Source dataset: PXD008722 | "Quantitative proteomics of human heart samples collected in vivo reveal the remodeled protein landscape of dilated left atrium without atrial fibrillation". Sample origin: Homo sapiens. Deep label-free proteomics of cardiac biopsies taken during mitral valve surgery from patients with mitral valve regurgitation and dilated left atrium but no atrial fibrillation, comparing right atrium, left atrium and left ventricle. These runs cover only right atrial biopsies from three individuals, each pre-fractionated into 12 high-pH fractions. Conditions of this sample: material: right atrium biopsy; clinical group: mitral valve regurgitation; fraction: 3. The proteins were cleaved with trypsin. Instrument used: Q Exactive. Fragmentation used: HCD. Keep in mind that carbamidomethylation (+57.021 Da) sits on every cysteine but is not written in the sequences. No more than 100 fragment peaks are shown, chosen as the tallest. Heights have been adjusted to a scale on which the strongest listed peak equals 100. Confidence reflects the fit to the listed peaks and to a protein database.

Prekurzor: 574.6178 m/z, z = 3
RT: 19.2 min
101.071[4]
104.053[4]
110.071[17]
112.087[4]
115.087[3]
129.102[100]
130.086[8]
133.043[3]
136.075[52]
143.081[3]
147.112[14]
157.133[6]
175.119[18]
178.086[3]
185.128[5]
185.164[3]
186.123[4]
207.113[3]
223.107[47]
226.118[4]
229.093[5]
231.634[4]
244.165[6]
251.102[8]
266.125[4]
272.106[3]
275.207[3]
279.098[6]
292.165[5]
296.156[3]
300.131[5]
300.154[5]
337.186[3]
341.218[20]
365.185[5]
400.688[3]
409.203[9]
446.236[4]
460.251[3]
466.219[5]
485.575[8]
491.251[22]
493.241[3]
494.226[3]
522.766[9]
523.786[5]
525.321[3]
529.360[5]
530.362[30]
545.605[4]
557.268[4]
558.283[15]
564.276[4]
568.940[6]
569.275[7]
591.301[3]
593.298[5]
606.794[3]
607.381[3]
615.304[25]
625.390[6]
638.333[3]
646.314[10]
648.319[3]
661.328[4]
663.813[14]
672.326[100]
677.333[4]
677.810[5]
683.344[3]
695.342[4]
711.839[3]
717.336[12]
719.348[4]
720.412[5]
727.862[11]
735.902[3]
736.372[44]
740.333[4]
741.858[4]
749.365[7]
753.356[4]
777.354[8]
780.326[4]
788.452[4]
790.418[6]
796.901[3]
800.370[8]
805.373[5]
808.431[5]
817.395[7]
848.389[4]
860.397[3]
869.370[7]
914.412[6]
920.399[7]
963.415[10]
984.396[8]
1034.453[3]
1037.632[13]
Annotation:
672.326	y11^2
136.075	Imm-Y
223.107	a2
736.372	y12^2
615.304	y10^2
491.251	y12^3
175.119	y1
558.283	y9^2
663.813	y11-17^2
727.862	y12-17^2
409.203	y6^2
522.766	y8^2
800.370	y6-17
251.102	b2
569.275	precursor-17^3 iso1
817.395	y6
914.412	y7-17
157.133	internal-AL-28
568.940	precursor-17^3
300.131	internal-NNA
466.219	y7^2
292.165	internal-YK
185.128	internal-AL
229.093	internal-NN
545.605	y13^3
112.087	Imm-R-17
104.053	Imm-M
557.268	b10-18^2
231.634	y3^2
606.794	y10-17^2
400.688	y6-17^2
296.156	y4^2
493.241	b4
591.301	y4
Possible identities:
1. SYKNNALNPEEMRR	confident
PTMs: none
Chemical formula: C71H116N24O24S
Calculated mass: 1720.8315 Da
Mass error: +0.0 ppm
Matched intensity: 50%
Bond coverage: 11 of 13
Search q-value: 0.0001
From protein: Importin subunit alpha-7 (KPNA6, O60684)
Species: Homo sapiens
Precursor neutral mass: 1720.832 Da
Residues whose order the peaks leave open: P9-E10, M12-R13